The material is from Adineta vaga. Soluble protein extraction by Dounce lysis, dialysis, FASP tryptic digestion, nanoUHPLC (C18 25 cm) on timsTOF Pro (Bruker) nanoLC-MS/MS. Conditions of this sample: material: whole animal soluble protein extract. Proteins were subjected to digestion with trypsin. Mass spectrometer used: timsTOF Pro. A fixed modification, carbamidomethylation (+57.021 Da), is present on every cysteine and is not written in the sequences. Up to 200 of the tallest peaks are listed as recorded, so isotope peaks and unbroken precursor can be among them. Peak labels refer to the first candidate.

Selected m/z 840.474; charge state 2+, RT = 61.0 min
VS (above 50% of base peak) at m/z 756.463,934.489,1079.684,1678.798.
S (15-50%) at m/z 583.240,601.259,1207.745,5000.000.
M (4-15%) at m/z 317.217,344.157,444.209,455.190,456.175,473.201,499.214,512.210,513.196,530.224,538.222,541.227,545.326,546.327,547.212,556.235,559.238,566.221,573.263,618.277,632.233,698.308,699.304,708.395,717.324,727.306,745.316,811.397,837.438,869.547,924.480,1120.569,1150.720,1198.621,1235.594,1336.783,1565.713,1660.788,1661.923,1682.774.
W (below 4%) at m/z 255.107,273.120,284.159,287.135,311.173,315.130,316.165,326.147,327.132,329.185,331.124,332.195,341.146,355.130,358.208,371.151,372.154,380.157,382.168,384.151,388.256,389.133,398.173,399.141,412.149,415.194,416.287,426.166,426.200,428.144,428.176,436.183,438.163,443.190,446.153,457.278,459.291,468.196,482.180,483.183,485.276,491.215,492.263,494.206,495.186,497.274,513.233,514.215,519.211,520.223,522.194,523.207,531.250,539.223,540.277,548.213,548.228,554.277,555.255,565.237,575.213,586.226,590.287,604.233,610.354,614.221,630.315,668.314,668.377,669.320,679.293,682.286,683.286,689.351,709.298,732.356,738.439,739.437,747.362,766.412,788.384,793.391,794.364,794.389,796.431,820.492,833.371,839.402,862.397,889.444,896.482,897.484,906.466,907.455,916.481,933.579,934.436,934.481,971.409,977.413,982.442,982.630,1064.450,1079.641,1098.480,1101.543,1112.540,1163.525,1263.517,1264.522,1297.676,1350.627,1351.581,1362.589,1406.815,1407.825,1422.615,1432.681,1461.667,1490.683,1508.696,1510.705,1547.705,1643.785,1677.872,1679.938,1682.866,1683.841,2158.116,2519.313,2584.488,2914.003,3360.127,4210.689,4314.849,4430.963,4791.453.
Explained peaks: 388.26 = y3; 459.29 = y4; 756.46 = y7; 869.55 = y8; 982.63 = y9; 1079.68 = y10; 1150.72 = y11; 1207.75 = y12; 1336.78 = y13; 1407.83 = y14; 273.12 = b3; 344.16 = b4; 473.20 = b5; 530.22 = b6; 601.26 = b7; 698.31 = b8; 811.40 = b9; 924.48 = b10; 255.11 = b3-H2O; 326.15 = b4-H2O; 327.13 = b4-NH3; 455.19 = b5-H2O; 456.18 = b5-NH3; 512.21 = b6-H2O; 513.20 = b6-NH3; 793.39 = b9-H2O; 794.36 = b9-NH3; 906.47 = b10-H2O; 907.46 = b10-NH3; 316.17 = a4; 573.26 = a7; 896.48 = a10; 1679.94 = precursor; 287.14 = int(TNA); 315.13 = int(NAE); 372.15 = int(NAEG); 497.27 = int(PISAQ); 610.35 = int(PISAQL); 794.39 = b9-H2O+i; 897.48 = a10+i
Sequence: GTNAEGAPIIPISAQLK, very high
Mods: none
Monoisotopic mass: 1678.9254 Da
Share of listed intensity explained: 36%
Bond coverage: 10 of 16
Observed mass: 1678.933 Da
Order not shown by the fragments: G1-N3, P11-S13, Q15-K17